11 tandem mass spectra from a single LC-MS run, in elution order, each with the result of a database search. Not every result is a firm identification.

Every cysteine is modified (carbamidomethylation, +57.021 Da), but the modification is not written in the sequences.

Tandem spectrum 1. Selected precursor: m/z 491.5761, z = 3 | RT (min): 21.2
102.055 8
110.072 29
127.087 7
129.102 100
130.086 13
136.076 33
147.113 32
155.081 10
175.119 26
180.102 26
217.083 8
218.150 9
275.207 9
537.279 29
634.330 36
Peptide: TTTYRTDSWSVR
ID confidence: tentative, 60%
Labelled peaks:
102.055 8 ?
110.072 29 ?
127.087 7 ?
129.102 100 ?
130.086 13 ?
136.076 33 Imm-Y
147.113 32 ?
155.081 10 ?
175.119 26 y1
180.102 26 ?
217.083 8 ?
218.150 9 ?
275.207 9 ?
537.279 29 ?
634.330 36 y5

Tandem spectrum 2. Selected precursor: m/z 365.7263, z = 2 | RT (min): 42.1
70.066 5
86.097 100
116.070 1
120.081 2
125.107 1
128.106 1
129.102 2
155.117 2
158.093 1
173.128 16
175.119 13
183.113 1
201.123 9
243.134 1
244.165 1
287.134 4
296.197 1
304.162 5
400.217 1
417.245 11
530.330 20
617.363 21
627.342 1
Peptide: LSAALAGK
ID confidence: speculative, 35%
Labelled peaks:
70.066 5 ?
86.097 100 Imm-L/I
116.070 1 ?
120.081 2 ?
125.107 1 ?
128.106 1 ?
129.102 2 y1-18
155.117 2 ?
158.093 1 ?
173.128 16 a2
175.119 13 ?
183.113 1 b2-18
201.123 9 b2
243.134 1 ?
244.165 1 a3
287.134 4 ?
296.197 1 ?
304.162 5 ?
400.217 1 ?
417.245 11 ?
530.330 20 y6
617.363 21 y7
627.342 1 ?

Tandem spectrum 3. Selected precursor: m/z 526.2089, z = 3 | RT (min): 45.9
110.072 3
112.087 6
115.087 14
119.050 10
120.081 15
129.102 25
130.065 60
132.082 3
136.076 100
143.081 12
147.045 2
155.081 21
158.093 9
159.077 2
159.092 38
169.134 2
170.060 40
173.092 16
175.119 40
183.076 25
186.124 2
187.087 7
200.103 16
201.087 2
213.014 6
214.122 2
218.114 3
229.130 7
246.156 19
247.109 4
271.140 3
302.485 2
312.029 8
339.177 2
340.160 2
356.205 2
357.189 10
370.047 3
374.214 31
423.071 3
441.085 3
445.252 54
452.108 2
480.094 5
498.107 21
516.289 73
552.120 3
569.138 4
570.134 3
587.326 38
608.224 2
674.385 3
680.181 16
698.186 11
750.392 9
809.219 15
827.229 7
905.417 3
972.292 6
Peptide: no reliable match

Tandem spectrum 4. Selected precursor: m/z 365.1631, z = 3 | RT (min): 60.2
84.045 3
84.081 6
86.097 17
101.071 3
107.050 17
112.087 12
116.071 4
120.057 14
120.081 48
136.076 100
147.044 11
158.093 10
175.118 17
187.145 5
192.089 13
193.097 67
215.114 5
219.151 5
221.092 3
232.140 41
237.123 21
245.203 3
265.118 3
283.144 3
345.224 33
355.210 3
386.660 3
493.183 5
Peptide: unidentified

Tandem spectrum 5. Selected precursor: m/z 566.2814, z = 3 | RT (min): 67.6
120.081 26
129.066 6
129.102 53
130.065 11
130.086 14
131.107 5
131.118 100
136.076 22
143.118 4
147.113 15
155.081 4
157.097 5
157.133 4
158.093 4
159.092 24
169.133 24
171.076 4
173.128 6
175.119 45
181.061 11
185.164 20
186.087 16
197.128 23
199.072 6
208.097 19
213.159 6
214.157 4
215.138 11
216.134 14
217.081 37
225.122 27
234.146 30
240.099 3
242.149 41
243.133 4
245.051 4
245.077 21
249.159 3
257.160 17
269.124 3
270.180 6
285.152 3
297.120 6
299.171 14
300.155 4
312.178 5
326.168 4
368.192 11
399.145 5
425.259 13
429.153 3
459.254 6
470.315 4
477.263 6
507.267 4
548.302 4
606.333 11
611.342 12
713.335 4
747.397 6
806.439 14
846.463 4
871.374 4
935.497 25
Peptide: none found

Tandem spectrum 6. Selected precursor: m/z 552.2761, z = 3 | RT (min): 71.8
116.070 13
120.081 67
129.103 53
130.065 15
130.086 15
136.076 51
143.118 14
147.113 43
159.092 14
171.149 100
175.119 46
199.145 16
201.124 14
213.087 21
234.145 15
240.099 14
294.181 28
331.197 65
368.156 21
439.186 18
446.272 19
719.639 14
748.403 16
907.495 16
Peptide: unassigned

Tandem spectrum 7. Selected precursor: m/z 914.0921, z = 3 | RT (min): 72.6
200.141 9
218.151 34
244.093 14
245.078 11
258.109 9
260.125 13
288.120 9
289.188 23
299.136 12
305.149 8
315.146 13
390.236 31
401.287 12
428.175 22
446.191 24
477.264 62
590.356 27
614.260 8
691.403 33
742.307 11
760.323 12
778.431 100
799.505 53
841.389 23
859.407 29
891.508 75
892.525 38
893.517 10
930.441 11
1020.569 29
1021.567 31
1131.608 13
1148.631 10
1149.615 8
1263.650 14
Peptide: none found
Part of the spectrum fits: SATGEWQVADENSTDQEISTLSTAAK, charge 3, m/z 913.76; its peaks: y2 = 218.151, b3 = 260.125, y3 = 289.188, y4 = 390.236, b5 = 446.191, y5 = 477.264, y7 = 691.403, b7 = 760.323, y8 = 778.431, y12 = 1263.650

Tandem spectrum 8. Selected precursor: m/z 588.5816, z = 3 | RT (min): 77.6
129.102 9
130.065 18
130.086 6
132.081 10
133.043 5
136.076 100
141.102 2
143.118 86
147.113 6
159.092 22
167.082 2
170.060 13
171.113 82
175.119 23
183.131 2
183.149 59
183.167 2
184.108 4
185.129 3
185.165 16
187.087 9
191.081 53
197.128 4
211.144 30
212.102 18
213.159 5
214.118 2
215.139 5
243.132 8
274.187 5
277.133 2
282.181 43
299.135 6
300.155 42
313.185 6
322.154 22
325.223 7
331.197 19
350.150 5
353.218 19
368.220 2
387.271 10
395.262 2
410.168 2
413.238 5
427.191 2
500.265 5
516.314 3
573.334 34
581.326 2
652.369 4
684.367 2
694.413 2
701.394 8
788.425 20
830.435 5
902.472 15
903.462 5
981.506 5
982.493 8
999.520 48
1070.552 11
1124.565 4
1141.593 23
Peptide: unidentified
Part of the spectrum fits: GLELPIAAPNSQGELVR, charge 3, m/z 588.66; its peaks: b2 = 171.113, y1 = 175.119, y2 = 274.187, b3 = 300.155, y3 = 387.271, b4 = 413.238, y4 = 516.314, y5 = 573.334, b7 = 694.413, y6 = 701.394, y7 = 788.425, y8 = 902.472, y9 = 999.520, y10 = 1070.552, y11 = 1141.593

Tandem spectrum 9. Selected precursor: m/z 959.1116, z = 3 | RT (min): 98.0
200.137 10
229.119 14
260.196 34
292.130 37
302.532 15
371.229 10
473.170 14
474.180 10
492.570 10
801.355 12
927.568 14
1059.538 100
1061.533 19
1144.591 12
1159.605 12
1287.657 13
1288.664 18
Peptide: no peptide assigned

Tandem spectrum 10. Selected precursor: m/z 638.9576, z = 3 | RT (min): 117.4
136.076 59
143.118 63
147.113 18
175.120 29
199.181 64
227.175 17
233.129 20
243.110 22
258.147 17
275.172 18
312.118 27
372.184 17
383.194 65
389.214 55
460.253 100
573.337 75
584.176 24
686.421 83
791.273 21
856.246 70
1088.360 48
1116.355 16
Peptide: unidentified

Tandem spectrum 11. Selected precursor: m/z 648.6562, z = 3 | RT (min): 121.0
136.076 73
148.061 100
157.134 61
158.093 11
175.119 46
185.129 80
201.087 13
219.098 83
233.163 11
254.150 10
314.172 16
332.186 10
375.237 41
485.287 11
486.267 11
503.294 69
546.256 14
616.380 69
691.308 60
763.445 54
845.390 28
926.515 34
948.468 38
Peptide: not identified

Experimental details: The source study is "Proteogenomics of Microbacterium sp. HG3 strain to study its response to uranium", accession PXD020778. The sample was sourced from Microbacterium sp. Conditions of this sample: strain: HG3. Proteins were digested with trypsin. The spectra were recorded on Q Exactive HF.